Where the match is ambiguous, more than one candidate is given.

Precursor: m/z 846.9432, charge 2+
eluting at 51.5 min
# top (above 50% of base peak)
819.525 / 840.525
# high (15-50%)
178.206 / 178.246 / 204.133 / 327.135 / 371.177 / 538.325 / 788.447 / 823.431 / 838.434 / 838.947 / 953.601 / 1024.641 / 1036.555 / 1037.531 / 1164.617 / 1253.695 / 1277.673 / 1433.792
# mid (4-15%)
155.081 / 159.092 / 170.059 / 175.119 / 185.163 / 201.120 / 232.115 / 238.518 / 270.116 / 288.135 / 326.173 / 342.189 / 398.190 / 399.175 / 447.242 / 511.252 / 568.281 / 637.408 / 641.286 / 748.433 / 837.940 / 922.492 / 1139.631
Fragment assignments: 175.119: y1 +R, 823.431: y7, 922.492: y8 +V, 1036.555: y9 +N, 1164.617: y10 +Q, 1277.673: y11 +L, 1433.792: y13 +GV, 398.190: b4-H2O, 399.175: b4-NH3, 232.115: a2, 837.940: prec-H2O(2+), 838.434: prec-NH3(2+), 288.135: internal MGV
Assignment: QMGVLQNVATEYLAR
Match confidence: 99%
Elemental formula: C73H121N21O23S
Calculated monoisotopic mass: 1691.8665 Da
Mass error: +3.2 ppm
Matched intensity: 30%
Bonds covered: 7 of 14
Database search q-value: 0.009
Observed mass: 1691.872 Da
Order not fixed by the main ion series: Q1-M2, G3-V4, A9-A14

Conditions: The sample comes from Pyropia haitanensis. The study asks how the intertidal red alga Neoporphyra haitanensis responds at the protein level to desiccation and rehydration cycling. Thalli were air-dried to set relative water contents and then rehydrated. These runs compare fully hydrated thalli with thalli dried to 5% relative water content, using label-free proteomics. Sample details: material: thalli; treatment: desiccation to 5% relative water content. Peptides were produced with trypsin as the protease. Fragmentation by HCD; spectra measured on Orbitrap Fusion Lumos.